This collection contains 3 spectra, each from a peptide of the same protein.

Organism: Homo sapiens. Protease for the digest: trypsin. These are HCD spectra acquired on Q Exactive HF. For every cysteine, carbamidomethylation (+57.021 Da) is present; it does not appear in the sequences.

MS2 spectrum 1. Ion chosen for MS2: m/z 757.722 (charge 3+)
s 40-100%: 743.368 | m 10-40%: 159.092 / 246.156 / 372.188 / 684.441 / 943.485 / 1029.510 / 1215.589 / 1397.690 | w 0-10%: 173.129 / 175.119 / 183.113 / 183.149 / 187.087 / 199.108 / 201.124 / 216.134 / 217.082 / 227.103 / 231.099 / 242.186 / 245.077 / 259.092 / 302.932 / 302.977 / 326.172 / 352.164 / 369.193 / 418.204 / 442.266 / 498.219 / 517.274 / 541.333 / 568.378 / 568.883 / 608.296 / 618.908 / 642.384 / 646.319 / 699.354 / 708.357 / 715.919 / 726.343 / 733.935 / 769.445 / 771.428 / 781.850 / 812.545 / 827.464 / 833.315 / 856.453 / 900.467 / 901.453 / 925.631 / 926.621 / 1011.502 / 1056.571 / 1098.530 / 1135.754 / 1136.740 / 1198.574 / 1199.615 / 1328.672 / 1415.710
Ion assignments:
ion	m/z
y_1 +R	175.119
y_2 +A	246.156
y_4 +GD	418.204
y_5 +V	517.274
y_6 +E	646.319
y_7 +P	743.368
y_7++	372.188
y_8 +I	856.453
y_9 +S	943.485
y_10 +L	1056.571
b_2 +KL	242.186
b_4 +AE	442.266
b_5 +V	541.333
b_6 +T	642.384
b_7 +E	771.428
b_8 +E	900.467
b_9 +E	1029.510
b_10 +W	1215.589
b_10++	608.296
b_11 +L	1328.672
b_12 +S	1415.710
b_12++	708.357
y_7-NH3	726.343
b_9-H2O	1011.502
b_12-H2O	1397.690
b_12-H2O++	699.354
internal VT-CO	173.129
internal VT-H2O	183.113
internal PE-CO	199.108
internal VT	201.124
internal PE	227.103
internal TE	231.099
internal EE	259.092
internal PEV	326.172
internal PEVGD	498.219
imm(W)	159.092
Possible sequences:
* KLAEVTEEEWLSIPEVGDAR (99%)

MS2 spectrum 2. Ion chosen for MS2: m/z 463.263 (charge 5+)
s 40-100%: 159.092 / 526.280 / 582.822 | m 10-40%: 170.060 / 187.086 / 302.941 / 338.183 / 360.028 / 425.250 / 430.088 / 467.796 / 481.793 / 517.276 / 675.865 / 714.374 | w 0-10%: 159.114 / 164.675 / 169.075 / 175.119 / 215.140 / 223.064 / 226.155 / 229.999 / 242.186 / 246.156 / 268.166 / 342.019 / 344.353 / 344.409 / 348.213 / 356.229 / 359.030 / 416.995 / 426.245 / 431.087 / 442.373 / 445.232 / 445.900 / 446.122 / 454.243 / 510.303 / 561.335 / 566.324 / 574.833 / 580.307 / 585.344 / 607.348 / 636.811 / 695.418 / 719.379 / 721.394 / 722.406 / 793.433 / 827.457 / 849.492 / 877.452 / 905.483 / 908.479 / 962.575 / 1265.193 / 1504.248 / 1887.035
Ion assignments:
ion	m/z
y_1 +R	175.119
y_2 +Y	338.183
y_4 +LE	580.307
y_8++	526.280
y_9++ +L	582.822
y_10++ +W	675.865
b_2 +LK	242.186
b_3 +N	356.229
b_6 +PKN	695.418
b_6++	348.213
b_8 +PG	849.492
b_8++	425.250
b_9 +L	962.575
b_9++	481.793
b_10++ +W	574.833
y_5-NH3	719.379
y_7-NH3	905.483
y_8-H2O++	517.276
b_10-NH3++	566.324
internal PK	226.155
internal PGL	268.166
internal NPKN	454.243
imm(W)	159.092
Possible sequences:
* LKNPKNPGLWLESVRLEYR (99%)

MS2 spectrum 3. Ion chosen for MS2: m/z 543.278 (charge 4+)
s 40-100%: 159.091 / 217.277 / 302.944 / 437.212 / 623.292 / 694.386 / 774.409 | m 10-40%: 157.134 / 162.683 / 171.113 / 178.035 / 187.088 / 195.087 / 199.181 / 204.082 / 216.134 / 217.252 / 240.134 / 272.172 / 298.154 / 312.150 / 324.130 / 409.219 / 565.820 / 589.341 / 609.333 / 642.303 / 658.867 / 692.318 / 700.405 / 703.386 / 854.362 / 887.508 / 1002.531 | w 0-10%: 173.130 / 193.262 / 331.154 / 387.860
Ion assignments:
ion	m/z
y_4	589.341
y_5 +N	703.386
y_7 +IA	887.508
y_8 +D	1002.531
y_9++ +K	565.820
y_10++ +S	609.333
y_11++ +V	658.867
y_12++ +A	694.386
y_13++ +C	774.409
b_2 +HG	195.087
b_3 +E	324.130
b_4 +L	437.212
b_5 +W	623.292
b_5++	312.150
b_7 +CA	854.362
a_4	409.219
internal AV	171.113
internal SK	216.134
imm(W)	159.091
Possible sequences:
* HGELWCAVSKDIANWQKK (99%)

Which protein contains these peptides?
Pre-mRNA-processing factor 6 (PRPF6, O94906).

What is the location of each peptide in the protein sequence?
KLAEVTEEEWLSIPEVGDAR (148-167), LKNPKNPGLWLESVRLEYR (771-789), HGELWCAVSKDIANWQKK (908-925).

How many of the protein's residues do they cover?
57 of 941 residues covered (6%).